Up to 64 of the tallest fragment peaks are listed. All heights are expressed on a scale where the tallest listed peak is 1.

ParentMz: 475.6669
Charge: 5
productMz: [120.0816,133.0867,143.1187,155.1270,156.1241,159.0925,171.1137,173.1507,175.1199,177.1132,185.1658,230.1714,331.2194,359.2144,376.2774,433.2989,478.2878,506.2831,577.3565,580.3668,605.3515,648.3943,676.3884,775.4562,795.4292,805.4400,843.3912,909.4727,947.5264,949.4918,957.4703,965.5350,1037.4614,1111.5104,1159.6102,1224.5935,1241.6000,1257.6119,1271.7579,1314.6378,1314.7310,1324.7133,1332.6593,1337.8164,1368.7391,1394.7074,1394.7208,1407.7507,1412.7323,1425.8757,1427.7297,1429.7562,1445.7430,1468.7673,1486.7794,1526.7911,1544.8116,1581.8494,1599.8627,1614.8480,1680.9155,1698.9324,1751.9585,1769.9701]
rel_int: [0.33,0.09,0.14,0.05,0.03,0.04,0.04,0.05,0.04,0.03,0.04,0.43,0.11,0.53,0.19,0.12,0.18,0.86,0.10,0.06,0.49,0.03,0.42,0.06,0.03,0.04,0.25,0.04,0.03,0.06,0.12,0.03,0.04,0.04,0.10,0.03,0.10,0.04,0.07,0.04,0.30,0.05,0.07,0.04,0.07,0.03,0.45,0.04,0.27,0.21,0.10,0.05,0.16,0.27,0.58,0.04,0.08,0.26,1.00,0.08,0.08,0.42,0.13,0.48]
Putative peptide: no reliable match

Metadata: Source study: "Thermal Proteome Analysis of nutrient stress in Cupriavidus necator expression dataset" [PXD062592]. Sampled organism(s): Cupriavidus necator H16. The sample: strain: H16; material: cells. Digestion protease: trypsin. Recorded on Q Exactive. Processing: isotope clusters collapsed and converted to charge 1; other peaks left as measured.